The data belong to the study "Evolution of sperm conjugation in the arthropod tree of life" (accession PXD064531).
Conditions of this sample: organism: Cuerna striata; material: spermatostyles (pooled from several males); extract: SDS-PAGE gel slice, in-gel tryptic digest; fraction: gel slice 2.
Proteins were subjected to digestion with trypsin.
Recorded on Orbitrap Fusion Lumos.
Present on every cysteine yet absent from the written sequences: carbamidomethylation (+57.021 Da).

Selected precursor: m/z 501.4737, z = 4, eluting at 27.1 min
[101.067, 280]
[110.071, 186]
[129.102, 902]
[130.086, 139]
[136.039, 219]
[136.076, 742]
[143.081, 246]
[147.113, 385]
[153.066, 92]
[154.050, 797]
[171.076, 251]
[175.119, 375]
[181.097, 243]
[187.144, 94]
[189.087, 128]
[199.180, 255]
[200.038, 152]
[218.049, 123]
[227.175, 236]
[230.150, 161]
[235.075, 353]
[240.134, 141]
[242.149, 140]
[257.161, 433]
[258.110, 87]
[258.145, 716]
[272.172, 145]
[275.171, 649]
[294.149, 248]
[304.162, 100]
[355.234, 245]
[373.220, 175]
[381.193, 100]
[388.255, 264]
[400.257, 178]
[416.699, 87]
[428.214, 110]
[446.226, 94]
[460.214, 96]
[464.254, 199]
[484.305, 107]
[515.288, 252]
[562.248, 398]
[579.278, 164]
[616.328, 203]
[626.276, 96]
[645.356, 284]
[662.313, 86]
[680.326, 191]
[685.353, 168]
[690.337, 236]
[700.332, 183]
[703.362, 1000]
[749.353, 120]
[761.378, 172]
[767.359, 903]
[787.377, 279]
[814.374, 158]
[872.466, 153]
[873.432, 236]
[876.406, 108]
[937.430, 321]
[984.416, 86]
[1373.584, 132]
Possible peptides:
1. YQPSHQEEQDAKEEER - 90%
PTMs: none
Share of listed intensity explained: 15%
Bond coverage: 6 of 15
Annotated peaks:
[101.067, 280] = n/a
[110.071, 186] = Imm-H
[129.102, 902] = n/a
[130.086, 139] = n/a
[136.039, 219] = n/a
[136.076, 742] = Imm-Y
[143.081, 246] = n/a
[147.113, 385] = n/a
[153.066, 92] = n/a
[154.050, 797] = n/a
[171.076, 251] = n/a
[175.119, 375] = y1
[181.097, 243] = n/a
[187.144, 94] = n/a
[189.087, 128] = n/a
[199.180, 255] = n/a
[200.038, 152] = n/a
[218.049, 123] = n/a
[227.175, 236] = n/a
[230.150, 161] = n/a
[235.075, 353] = n/a
[240.134, 141] = n/a
[242.149, 140] = n/a
[257.161, 433] = n/a
[258.110, 87] = n/a
[258.145, 716] = n/a
[272.172, 145] = n/a
[275.171, 649] = n/a
[294.149, 248] = n/a
[304.162, 100] = y2
[355.234, 245] = n/a
[373.220, 175] = n/a
[381.193, 100] = y6(2+)
[388.255, 264] = n/a
[400.257, 178] = n/a
[416.699, 87] = n/a
[428.214, 110] = n/a
[446.226, 94] = n/a
[460.214, 96] = n/a
[464.254, 199] = n/a
[484.305, 107] = n/a
[515.288, 252] = n/a
[562.248, 398] = y4
[579.278, 164] = n/a
[616.328, 203] = n/a
[626.276, 96] = n/a
[645.356, 284] = n/a
[662.313, 86] = n/a
[680.326, 191] = n/a
[685.353, 168] = n/a
[690.337, 236] = y5
[700.332, 183] = n/a
[703.362, 1000] = n/a
[749.353, 120] = n/a
[761.378, 172] = y6
[767.359, 903] = n/a
[787.377, 279] = n/a
[814.374, 158] = n/a
[872.466, 153] = n/a
[873.432, 236] = n/a
[876.406, 108] = y7
[937.430, 321] = n/a
[984.416, 86] = n/a
[1373.584, 132] = y11-NH3
Probably co-isolated: SM(+15.99)STDGLM(+15.99)K (2+, m/z 501.22): y1 147.113, b2 235.075, y2 294.149, y4 464.254, y5 579.278, y6 680.326, y7 767.359